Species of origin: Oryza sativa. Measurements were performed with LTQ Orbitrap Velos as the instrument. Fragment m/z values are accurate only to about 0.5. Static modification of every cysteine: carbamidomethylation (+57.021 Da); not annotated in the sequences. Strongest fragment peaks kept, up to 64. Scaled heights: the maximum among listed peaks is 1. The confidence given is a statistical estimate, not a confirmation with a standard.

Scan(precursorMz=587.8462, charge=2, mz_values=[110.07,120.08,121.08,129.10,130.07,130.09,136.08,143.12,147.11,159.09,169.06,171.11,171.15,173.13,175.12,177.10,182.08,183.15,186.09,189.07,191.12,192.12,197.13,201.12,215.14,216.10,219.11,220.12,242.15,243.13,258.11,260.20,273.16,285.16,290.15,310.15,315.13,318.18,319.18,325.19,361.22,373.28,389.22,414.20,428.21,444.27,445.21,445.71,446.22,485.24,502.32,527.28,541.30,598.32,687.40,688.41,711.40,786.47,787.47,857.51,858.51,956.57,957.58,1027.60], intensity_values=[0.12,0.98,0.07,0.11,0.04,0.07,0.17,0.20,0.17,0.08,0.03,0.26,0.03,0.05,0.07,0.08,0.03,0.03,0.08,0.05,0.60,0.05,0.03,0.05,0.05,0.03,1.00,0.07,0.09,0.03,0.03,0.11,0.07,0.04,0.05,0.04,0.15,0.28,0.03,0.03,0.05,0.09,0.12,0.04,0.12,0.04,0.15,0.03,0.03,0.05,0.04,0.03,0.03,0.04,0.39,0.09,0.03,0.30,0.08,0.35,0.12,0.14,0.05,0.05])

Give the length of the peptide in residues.
Number of residues: 10.

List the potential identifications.
M[+15.9949]AVAKRILEK, 98%

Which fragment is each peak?
147.11: y1 | 502.32: y4 | 857.51: y7 | 956.57: y8 | 1027.60: y9 | 219.11: b2 | 318.18: b3 | 129.10: y1-H2O | 258.11: y2-H2O | 485.24: y4-NH3 | 201.12: b2-H2O | 120.08: a1 | 191.12: a2 | 290.15: a3 | 361.22: a4 | 389.22: b4 or y3 | 786.47: y6 or b7 | 858.51: y7 isotope | 957.58: y8 isotope

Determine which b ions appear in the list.
b2 and b3.